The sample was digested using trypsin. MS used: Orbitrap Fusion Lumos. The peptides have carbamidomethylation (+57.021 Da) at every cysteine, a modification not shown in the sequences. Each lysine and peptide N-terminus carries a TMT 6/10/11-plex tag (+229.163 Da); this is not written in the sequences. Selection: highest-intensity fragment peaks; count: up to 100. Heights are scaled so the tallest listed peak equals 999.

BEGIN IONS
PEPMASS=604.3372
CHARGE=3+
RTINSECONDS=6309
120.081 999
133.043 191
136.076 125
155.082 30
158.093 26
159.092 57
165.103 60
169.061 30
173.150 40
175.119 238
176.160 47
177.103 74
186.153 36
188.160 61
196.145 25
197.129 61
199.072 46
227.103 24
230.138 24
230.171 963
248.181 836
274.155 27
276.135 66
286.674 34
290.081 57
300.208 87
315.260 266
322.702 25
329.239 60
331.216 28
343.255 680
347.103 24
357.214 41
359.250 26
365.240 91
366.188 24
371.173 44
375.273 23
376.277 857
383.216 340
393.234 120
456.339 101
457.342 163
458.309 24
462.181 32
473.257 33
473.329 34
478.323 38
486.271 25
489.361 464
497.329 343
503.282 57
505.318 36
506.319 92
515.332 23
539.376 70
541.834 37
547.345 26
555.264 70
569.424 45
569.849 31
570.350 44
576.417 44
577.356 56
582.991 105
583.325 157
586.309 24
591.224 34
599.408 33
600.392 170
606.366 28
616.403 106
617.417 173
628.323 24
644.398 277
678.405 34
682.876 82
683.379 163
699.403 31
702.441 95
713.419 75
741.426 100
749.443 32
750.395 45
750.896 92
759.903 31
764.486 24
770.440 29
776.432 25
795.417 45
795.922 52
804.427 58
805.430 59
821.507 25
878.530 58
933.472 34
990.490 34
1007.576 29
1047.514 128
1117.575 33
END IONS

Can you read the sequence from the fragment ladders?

For precursor m/z 604.3372 and charge 3+: neutral mass 1809.990 Da.

Reading from the C-terminal end, the y series starts at water plus a proton (19.018):
y1 376.277: +357.259 = K(+229.16)
y2 489.361: +113.084 = L/I
y3 617.417: +128.056 = Q
y4 764.486: +147.069 = F
y5 821.507: +57.021 = G
y6 878.530: +57.023 = G
y7 1007.576: +129.046 = E
Final y -> MH+: 803.42 = an unread stretch

Start at 1.007 (a proton) and follow the b series from the N-terminus:
b1 343.255: +342.248 = L/I with the terminal +229.16
b3 497.329: +154.074 = a gap that fits G + P (order open)
b4 644.398: +147.069 = F
b5 804.427: +160.029 = C(+57.02)
b6 933.472: +129.045 = E
b7 990.490: +57.018 = G
b8 1047.514: +57.024 = G

So far the sequence reads L<gap 154.074>FCEGGFQLK, with masses in place of the unread parts. Each L may be isoleucine.

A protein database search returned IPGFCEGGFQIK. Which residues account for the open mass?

Gap 154.074 -> PG (154.074)
The peptide's calculated mass is 1809.985 Da.

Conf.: very strong
Fragment assignments:
120.081 → Imm-F
133.043 → Imm-C(cam)
155.082 → PG internal
230.171 → intact tag
276.135 → FQ internal
290.081 → CE internal
315.260 → a1
343.255 → b1
347.103 → CEG internal
359.250 → y1-NH3
376.277 → y1
462.181 → PGFC internal
489.361 → y2
497.329 → b3
591.224 → PGFCE internal
599.408 → y3-H2O
600.392 → y3-NH3
616.403 → a4
617.417 → y3
644.398 → b4
764.486 → y4
776.432 → a5
804.427 → b5
805.430 → b5 M+1
821.507 → y5
878.530 → y6
933.472 → b6
990.490 → b7
1007.576 → y7
1047.514 → b8
Likely co-fragmented peptide: WSPVASTLPELVQR/3 at m/z 604.68, with y1 175.119, b2 503.282, y4 515.332, b4 699.403, y6 741.426, b5 770.440